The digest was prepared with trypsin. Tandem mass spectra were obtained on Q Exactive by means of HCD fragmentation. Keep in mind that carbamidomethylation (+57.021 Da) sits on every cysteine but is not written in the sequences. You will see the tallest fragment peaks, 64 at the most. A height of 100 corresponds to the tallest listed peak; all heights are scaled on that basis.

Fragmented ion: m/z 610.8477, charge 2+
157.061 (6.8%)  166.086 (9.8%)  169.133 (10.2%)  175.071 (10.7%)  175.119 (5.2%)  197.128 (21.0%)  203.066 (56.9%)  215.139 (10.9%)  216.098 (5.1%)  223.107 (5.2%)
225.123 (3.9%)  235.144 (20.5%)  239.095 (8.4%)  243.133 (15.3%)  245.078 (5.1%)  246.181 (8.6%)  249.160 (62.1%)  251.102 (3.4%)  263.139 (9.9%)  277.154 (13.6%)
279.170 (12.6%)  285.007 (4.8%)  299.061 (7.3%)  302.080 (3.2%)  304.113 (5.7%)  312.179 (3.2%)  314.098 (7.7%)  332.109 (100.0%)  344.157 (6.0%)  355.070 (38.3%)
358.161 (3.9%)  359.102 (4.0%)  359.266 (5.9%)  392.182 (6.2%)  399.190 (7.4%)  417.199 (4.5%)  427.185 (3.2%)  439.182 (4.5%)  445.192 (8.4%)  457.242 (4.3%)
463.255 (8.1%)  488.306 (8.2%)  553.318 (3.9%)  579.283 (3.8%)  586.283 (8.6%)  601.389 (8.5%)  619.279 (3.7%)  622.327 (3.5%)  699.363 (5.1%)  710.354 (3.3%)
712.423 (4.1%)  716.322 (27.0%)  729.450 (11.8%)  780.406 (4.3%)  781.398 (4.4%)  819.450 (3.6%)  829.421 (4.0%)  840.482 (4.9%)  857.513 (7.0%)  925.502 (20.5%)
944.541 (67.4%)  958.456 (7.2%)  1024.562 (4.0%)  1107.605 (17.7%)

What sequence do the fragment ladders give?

Neutral mass 1219.681 Da (precursor m/z 610.8477, 2+).

y-ion ladder, read starting at the C-terminus, from H2O plus a proton (19.018):
y2 246.181: +227.163 = a mass that would fit K + V
y3 359.266: +113.085 = L/I
y4 488.306: +129.040 = E
y5 601.389: +113.083 = L/I
y6 729.450: +128.061 = Q
y7 857.513: +128.063 = Q
y8 944.541: +87.028 = S
y9 1107.605: +163.064 = Y
How far from the last y ion to MH+? 113.08 = L/I

From these steps alone: LYSQQLEL<gap 227.163>. L stands for leucine or isoleucine, which have the same mass.

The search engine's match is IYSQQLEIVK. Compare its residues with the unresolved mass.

VK accounts for the 227.163 gap (calc. 227.163).
Calculated mass 1219.681 Da; observed 1219.681 Da.

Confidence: 0.99
Peak identities:
ion	m/z
y2	246.18
y3	359.27
y4	488.31
y5	601.39
y6	729.45
y7	857.51
y8	944.54
y9	1107.61
b2	277.15
y6-NH3	712.42
y7-NH3	840.48
a2	249.16
int SQQ	344.16
int SQQL	457.24